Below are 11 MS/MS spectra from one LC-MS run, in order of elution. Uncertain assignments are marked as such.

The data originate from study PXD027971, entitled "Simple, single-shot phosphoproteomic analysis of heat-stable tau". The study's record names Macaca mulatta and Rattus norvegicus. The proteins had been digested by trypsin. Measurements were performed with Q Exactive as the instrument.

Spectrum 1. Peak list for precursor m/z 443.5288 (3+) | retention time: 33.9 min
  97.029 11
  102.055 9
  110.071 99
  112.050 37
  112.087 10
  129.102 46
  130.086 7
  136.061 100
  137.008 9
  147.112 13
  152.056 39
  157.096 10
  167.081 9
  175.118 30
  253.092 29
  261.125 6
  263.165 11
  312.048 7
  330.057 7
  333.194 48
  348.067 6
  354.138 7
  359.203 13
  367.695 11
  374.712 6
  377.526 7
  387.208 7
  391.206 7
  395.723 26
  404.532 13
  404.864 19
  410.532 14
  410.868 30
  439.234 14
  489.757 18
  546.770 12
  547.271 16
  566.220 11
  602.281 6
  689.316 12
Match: HDTPDAS[Phospho]PPRR 0.90
Modified residues: phosphorylation on S7 | Chemical formula: C51H82N19O21P | Monoisotopic mass: 1327.5670 Da | Mass error: -1.8 ppm | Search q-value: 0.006 | Neutral mass: 1327.565 Da
Peak identities: 110.071 is H immonium | 112.087 is R-NH3 immonium | 175.118 is y1+ | 253.092 is b2+ | 263.165 is y4++ | 333.194 is y6-H3PO4++ | 354.138 is b3+ | 410.868 is prec-H3PO4+++ | 439.234 is y8-H3PO4++ | 489.757 is y9-H3PO4++ | 547.271 is y10-H3PO4++ | 566.220 is b5+

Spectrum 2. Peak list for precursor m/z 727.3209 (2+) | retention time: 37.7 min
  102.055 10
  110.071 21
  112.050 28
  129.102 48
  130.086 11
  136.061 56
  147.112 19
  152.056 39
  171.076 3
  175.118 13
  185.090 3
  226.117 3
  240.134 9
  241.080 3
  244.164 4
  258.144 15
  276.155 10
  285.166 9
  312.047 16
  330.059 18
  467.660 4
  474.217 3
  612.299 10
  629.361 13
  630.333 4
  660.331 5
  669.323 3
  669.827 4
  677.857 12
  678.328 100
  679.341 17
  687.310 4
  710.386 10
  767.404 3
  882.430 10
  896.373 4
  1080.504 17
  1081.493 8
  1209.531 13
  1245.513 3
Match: AGRPTGGLGDS[Phospho]EEK 0.90
Modified residues: phosphorylation on S11 | Chemical formula: C55H93N18O26P | Monoisotopic mass: 1452.6246 Da | Mass error: +1.8 ppm | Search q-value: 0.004 | Neutral mass: 1452.627 Da
Peak identities: 102.055 is E immonium | 129.102 is y1-H2O+ | 130.086 is y1-NH3+ | 147.112 is y1+ | 258.144 is y2-H2O+ | 276.155 is y2+ | 285.166 is b3+ | 474.217 is y4-H3PO4+ | 678.328 is prec-H3PO4++ | 710.386 is b8+ | 767.404 is b9+ | 882.430 is b10+ | 1080.504 is b12-H3PO4+ | 1209.531 is b13-H3PO4+

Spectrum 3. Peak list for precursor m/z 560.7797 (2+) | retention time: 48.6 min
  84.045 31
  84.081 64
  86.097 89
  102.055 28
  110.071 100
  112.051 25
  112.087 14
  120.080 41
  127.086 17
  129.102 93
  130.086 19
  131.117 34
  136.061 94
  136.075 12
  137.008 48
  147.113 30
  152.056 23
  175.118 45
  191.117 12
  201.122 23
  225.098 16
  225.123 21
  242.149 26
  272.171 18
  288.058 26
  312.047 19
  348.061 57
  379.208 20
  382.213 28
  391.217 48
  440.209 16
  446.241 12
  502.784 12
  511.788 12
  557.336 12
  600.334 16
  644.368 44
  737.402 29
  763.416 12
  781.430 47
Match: LQHST[Phospho]SVLR 0.20 or LQHS[Phospho]TSVLR 0.20 or LQHSTS[Phospho]VLR 0.15 or something unlisted 0.45
Neutral mass: 1119.545 Da
Peak identities for the leading candidate: 84.045 is Q-NH3 immonium | 86.097 is L/I immonium | 110.071 is H immonium | 112.087 is R-NH3 immonium | 175.118 is y1+ | 225.123 is b2-NH3+ | 242.149 is b2+ | 379.208 is b3+ | 391.217 is y7-H3PO4++ | 440.209 is y7++ | 511.788 is prec-H3PO4++ | 557.336 is y5-H3PO4+ | 644.368 is y6-H3PO4+ | 781.430 is y7-H3PO4+

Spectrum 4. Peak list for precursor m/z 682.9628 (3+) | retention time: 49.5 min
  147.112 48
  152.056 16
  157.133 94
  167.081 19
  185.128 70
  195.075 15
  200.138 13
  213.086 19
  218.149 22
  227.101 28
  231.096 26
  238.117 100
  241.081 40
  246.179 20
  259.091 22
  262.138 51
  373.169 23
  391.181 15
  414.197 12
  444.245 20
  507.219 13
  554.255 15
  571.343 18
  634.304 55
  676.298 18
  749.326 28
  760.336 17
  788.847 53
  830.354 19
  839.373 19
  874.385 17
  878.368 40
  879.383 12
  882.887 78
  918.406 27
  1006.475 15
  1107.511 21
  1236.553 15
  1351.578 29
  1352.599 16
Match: no reliable match
Neutral mass: 2045.867 Da

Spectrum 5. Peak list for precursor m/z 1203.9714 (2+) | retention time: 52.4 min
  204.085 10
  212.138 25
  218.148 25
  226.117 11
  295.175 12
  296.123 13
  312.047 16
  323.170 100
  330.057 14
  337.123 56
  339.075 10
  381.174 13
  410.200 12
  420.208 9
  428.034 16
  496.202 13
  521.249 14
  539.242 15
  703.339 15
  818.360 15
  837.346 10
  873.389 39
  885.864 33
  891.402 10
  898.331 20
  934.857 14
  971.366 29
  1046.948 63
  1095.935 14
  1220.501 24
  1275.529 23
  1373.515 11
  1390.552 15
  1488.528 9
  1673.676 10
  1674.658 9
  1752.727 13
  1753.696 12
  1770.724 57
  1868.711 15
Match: ESPPQPPADDGSEEPGS[Phospho]ETSDAK 0.85 or something unlisted 0.15
Modified residues: phosphorylation on S17 | Chemical formula: C94H144N25O47P | Monoisotopic mass: 2405.9384 Da | Mass error: -4.2 ppm | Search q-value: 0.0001 | Neutral mass: 2405.928 Da
Peak identities: 218.148 is y2+ | 226.117 is int. PQ | 296.123 is b3-H2O+ | 323.170 is int. PPQ | 381.174 is int. PPAD | 410.200 is int. SPPQ | 420.208 is y4+ | 496.202 is int. PPADD | 521.249 is y5+ | 539.242 is b5+ | 837.346 is y17-H3PO4++ | 873.389 is y9-H3PO4+ | 885.864 is y18-H3PO4++ | 934.857 is y18++ | 971.366 is y9+ | 1046.948 is y21-H3PO4++ | 1095.935 is y21++ | 1275.529 is y13-H3PO4+ | 1373.515 is y13+ | 1390.552 is y14-H3PO4+ | 1488.528 is y14+ | 1673.676 is y17-H3PO4+ | 1770.724 is y18-H3PO4+ | 1868.711 is y18+

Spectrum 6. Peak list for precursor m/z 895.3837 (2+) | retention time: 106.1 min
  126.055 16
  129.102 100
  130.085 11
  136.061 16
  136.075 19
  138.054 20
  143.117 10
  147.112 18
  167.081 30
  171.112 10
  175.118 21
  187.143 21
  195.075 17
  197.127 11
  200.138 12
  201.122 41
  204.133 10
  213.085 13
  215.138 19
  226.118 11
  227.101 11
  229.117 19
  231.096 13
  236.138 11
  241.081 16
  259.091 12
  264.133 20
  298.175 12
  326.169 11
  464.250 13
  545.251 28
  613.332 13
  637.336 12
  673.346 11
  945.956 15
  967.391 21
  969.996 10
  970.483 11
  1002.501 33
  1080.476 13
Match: no peptide assigned
Neutral mass: 1788.753 Da

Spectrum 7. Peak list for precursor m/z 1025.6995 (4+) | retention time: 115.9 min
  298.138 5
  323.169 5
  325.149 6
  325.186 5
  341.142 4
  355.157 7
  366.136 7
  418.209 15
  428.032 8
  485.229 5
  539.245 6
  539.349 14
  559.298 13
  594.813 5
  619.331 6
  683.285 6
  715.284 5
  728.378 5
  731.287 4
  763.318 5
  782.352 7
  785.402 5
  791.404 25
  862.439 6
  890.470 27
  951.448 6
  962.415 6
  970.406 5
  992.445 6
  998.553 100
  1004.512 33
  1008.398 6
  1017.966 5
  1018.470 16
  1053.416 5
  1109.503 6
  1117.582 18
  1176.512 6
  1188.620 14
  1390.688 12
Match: unidentified
Neutral mass: 4098.769 Da

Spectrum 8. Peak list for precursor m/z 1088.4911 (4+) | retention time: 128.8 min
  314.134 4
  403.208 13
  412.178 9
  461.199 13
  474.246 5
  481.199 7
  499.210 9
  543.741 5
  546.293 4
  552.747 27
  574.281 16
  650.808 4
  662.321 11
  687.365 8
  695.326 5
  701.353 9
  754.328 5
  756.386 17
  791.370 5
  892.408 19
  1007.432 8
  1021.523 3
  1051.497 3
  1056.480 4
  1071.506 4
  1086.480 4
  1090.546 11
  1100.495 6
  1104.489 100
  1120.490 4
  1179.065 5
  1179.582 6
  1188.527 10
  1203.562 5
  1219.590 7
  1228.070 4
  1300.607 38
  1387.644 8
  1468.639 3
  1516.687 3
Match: SPFEIIS[Phospho]PPAS[Phospho]PPEM[Oxidation]TGQRVPSAPGQESPVPDTESTAPMR 0.75 or SPFEIIS[Phospho]PPASPPEM[Oxidation]TGQRVPS[Phospho]APGQESPVPDTESTAPMR 0.05 or SPFEIIS[Phospho]PPASPPEM[Oxidation]T[Phospho]GQRVPSAPGQESPVPDTESTAPMR 0.05 or something unlisted 0.15
Neutral mass: 4349.935 Da
Peak identities for the leading candidate: 314.134 is int. ESP | 403.208 is y3+ | 412.178 is int. PGQE | 461.199 is b4+ | 474.246 is y4+ | 499.210 is int. PGQES | 543.741 is y10-H2O++ | 552.747 is y10++ | 574.281 is b5+ | 650.808 is y12++ | 662.321 is y6+ | 687.365 is b6+ | 756.386 is b7-H3PO4+ | 791.370 is y7+ | 892.408 is y8+ | 1007.432 is y9+ | 1021.523 is b10-H3PO4+ | 1086.480 is y10-H2O+ | 1100.495 is b20-H3PO4++ | 1104.489 is y10+ | 1188.527 is b11-H3PO4+ | 1203.562 is y11+ | 1228.070 is b23-H3PO4++ | 1300.607 is y12+ | 1387.644 is y13+ | 1516.687 is y14+

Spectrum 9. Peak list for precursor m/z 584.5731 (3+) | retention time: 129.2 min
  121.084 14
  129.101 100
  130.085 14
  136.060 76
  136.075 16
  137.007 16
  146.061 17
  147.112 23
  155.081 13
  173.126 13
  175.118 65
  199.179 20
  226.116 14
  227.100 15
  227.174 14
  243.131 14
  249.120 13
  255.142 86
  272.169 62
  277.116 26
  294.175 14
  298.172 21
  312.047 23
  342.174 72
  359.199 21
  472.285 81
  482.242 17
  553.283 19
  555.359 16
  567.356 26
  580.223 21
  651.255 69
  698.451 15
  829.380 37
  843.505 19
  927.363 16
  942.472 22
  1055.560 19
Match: not identified
Neutral mass: 1750.697 Da

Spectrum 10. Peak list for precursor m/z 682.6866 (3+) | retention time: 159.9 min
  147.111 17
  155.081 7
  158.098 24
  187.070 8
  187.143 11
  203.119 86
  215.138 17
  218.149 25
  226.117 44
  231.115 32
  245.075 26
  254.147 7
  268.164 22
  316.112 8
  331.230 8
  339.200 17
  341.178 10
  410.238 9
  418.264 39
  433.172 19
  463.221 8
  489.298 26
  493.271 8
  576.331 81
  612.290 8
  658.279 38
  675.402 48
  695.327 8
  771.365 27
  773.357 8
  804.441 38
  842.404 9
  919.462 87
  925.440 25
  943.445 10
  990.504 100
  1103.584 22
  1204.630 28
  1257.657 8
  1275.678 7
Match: not identified
Neutral mass: 2045.038 Da

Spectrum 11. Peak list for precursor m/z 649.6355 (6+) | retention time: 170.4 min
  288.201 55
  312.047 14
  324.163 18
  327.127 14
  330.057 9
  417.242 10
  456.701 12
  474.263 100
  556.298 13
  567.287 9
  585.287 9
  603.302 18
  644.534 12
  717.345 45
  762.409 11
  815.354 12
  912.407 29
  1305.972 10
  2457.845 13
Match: VHSPGHPHAHLPEHSGHELGHGHQEFDPDNEGELR 0.60 or something unlisted 0.40
Neutral mass: 3891.769 Da
Peak identities: 288.201 is y2+ | 324.163 is b3+ | 327.127 is int. PDN | 417.242 is y3+ | 456.701 is y8-NH3++ | 474.263 is y4+ | 556.298 is int. PHAHL | 603.302 is y5+ | 717.345 is y6+